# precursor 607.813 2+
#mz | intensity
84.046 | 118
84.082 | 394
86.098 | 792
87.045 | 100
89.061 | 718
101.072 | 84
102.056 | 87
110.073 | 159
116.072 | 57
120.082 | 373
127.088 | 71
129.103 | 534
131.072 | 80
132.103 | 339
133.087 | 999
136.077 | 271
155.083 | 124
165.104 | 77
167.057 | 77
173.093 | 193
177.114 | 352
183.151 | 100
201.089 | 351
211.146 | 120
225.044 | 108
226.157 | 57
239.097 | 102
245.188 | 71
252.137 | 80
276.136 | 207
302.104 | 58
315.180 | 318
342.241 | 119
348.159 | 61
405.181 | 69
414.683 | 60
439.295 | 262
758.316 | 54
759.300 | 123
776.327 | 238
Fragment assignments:
132.103 y(1) +L
245.188 y(2) +L
342.241 y(3) +P
439.295 y(4) +P
201.089 b(2) +AE
348.159 b(3) +F
776.327 b(7)
758.316 b(7)-18
759.300 b(7)-17
173.093 a(2)
252.137 int GPP
405.181 int EFQ
84.046 imm(E-18)
86.098 imm(L/I)
101.072 imm(Q)
102.056 imm(E)
120.082 imm(F)
Peptide call: AEFQENGPPLL
Match confidence: 0.99
Modifications: none
Monoisotopic mass: 1213.5979 Da
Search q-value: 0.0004
Protein match: Transcriptional activator Myb (MYB, P10242)
Position in protein: 513-523
Organism: Homo sapiens
Stretches of unproven order: A1-E2, Q4-G7

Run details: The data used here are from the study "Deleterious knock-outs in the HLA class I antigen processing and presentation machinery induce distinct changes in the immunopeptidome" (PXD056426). The biological source of the sample is Homo sapiens. Sample details: strain: HAP1; material: cultured cells; extract: HLA class I immunopeptides (W6/32 immunoprecipitation). Keep in mind that nobody digested this sample with a protease before measuring it. Spectra were acquired by HCD fragmentation; the instrument was Q Exactive HF.